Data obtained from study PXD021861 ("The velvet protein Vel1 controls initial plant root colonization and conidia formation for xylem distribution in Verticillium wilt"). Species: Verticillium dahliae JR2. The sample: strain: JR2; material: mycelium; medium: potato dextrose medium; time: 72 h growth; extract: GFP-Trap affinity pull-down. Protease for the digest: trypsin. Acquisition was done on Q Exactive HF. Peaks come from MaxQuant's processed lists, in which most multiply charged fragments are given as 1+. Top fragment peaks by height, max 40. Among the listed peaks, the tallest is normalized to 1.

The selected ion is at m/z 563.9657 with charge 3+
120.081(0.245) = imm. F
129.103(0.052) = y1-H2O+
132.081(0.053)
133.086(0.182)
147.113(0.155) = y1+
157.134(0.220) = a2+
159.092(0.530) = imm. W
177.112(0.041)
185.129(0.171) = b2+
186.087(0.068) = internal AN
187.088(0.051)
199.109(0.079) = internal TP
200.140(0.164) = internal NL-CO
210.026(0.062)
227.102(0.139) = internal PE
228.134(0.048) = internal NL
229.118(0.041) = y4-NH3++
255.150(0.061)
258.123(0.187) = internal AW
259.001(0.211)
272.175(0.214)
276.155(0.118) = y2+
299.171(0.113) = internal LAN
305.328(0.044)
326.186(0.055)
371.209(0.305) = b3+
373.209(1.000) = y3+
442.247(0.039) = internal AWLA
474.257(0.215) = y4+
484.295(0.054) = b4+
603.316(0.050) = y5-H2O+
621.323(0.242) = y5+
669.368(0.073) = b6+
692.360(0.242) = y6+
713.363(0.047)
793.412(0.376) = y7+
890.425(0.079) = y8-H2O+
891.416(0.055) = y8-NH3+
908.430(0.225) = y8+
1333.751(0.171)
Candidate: IAWLANLDTAFTPEK (very high, 99%)
Modified residues: none; Intensity explained: 82%; Taxon: Verticillium dahliae; Neutral mass: 1688.875 Da